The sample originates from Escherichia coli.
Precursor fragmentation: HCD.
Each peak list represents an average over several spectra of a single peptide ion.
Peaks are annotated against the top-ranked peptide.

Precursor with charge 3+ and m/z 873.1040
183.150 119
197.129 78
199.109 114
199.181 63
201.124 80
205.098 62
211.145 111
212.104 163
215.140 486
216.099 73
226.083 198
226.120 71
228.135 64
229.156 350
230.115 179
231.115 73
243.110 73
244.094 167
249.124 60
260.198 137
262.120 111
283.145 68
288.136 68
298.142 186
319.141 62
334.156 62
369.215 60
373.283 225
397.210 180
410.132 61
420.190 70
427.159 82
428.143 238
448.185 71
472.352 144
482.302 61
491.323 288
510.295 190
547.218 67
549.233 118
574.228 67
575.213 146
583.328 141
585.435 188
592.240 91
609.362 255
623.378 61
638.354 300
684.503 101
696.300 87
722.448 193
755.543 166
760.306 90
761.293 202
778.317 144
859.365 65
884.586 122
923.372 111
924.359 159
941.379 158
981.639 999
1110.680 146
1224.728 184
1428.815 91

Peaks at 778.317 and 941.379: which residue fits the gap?
The gap comes to 163.062. The residue that fits is tyrosine (Y), residue mass 163.063.

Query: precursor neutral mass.
(m/z − 1.00728) × 3 = 2616.290 Da.

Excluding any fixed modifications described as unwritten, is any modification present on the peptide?
No, there is none to report.

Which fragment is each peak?
260.20 [y2], 373.28 [y3], 472.35 [y4], 585.44 [y5], 684.50 [y6], 755.54 [y7], 884.59 [y8], 981.64 [y9], 491.32 [y9^2+], 1110.68 [y10], 1224.73 [y11], 1428.82 [y13], 243.11 [b2], 592.24 [b5], 778.32 [b6], 941.38 [b7], 226.08 [b2-17], 427.16 [b4-18], 428.14 [b4-17], 574.23 [b5-18], 575.21 [b5-17], 760.31 [b6-18], 761.29 [b6-17], 923.37 [b7-18], 924.36 [b7-17], 205.10 [int. GF], 216.10 [int. NE-28], 231.12 [int. FT-18], 244.09 [int. NE], 249.12 [int. FT], 262.12 [int. FN], 298.14 [int. PEA], 319.14 [int. GFN], 334.16 [int. FW], 397.21 [int. PEAV], 420.19 [int. TGFN], 448.19 [int. GFNE], 510.30 [int. PEAVL], 609.36 [int. PEAVLV]

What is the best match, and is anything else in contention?
QNSDFWYFTGFNEPEAVLVLIK
Conf.: confident, 99%

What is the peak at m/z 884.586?
m/z 884.586 is labelled y8, which refers to the last 8 residues (EAVLVLIK), charge 1+.

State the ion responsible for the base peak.
At m/z 981.639: y9, corresponding to the last 9 residues (PEAVLVLIK), charge 1+.

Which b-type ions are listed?
b2, b5, b6 and b7.